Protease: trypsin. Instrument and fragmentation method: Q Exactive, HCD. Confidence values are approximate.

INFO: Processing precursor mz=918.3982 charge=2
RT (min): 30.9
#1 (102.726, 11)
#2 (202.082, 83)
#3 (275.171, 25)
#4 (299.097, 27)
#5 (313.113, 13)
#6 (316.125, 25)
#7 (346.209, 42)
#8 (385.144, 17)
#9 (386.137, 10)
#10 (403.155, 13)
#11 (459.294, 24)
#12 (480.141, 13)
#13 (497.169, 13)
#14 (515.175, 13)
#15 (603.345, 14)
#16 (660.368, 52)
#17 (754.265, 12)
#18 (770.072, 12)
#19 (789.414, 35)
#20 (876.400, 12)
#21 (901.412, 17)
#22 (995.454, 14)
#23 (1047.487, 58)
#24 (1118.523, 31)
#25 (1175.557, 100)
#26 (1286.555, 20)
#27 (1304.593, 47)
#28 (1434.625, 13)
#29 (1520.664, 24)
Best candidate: SNNSEEGAEEEGGSLAQK, probability 99%
PTMs: none
Molecular formula: C71H114N22O35
Theoretical neutral mass: 1834.7817 Da
Backbone bonds with an ion: 13 of 17
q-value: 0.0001
Neutral mass: 1834.782 Da
Order not shown by the fragments: S1-N2, G13-S14, Q17-K18
Fragment annotation:
- 275.171: y(2)
- 346.209: y(3)
- 459.294: y(4)
- 603.345: y(6)
- 660.368: y(7)
- 789.414: y(8)
- 1047.487: y(10)
- 1118.523: y(11)
- 1175.557: y(12)
- 1304.593: y(13)
- 1520.664: y(15)
- 202.082: b(2)
- 316.125: b(3)
- 403.155: b(4)
- 901.412: y(9)-17
- 299.097: b(3)-17
- 385.144: b(4)-18
- 386.137: b(4)-17
- 515.175: b(5)-17